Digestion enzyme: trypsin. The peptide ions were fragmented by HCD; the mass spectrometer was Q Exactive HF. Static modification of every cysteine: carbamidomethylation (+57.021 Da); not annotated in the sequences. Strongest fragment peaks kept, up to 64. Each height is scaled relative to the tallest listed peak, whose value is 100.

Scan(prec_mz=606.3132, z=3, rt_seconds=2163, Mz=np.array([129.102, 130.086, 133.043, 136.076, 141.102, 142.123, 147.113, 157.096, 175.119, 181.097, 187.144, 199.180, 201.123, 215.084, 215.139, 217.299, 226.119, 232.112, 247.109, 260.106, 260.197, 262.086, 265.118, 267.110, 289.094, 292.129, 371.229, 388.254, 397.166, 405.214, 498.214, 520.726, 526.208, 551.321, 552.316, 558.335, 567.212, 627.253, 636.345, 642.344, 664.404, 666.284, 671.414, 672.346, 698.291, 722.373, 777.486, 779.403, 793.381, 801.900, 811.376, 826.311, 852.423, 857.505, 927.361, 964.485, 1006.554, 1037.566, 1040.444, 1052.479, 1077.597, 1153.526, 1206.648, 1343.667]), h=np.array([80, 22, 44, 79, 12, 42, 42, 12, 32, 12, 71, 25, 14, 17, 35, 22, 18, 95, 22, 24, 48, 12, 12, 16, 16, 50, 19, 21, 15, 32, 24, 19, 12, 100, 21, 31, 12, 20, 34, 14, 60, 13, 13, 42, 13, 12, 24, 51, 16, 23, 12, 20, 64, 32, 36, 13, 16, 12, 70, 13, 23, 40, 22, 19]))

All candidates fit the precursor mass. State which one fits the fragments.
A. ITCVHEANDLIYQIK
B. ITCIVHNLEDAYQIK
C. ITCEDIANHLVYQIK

ITCVHEANDLIYQIK, labeled A.

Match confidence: high
Labelled peaks: y1 (147.113); y2 (260.197); y3 (388.254); y4 (551.321); y5 (664.404); y6 (777.486); y8 (1006.554); y9 (1077.597); y11++ (672.346); y13++ (801.900); y14++ (852.423); b2 (215.139); b7 (811.376); b9 (1040.444); b9++ (520.726); b10 (1153.526); y1-H2O (129.102); y1-NH3 (130.086); y3-NH3 (371.229); a2 (187.144); internal CV-CO (232.112); internal CV (260.106); internal TC (262.086); internal HE (267.110); internal YQ (292.129); internal CVH (397.166); internal IYQ (405.214); internal TCVH (498.214); internal CVHE (526.208); imm. C(cam) (133.043); imm. Y (136.076)